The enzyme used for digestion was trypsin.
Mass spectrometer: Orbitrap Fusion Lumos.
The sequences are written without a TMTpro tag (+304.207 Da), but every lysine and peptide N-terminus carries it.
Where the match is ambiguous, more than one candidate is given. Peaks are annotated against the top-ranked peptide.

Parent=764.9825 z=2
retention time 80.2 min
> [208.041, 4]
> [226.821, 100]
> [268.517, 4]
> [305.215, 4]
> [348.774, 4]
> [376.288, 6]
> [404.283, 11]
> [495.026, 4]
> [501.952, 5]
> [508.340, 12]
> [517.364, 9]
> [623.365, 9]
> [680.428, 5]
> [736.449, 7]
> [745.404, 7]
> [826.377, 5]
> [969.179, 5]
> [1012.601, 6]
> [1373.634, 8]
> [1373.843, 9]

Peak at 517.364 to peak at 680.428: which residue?
Here the gap is 163.064, a match for tyrosine (Y) with its residue mass of 163.063.

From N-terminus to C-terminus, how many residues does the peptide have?
It contains 8 residues.

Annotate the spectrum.
508.34 y(2) +GK
623.37 y(3) +N[Deamidated]
736.45 y(4) +L
1012.60 y(6) +YI
404.28 b(1) +V
517.36 b(2) +I
680.43 b(3) +Y
376.29 a(1)
305.22 cleaved tag

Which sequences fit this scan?
VIYILN[Deamidated]GK - confident

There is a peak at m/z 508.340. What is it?
Peak at m/z 508.340, assigned y(2): the last 2 residues (GK), charge 1+.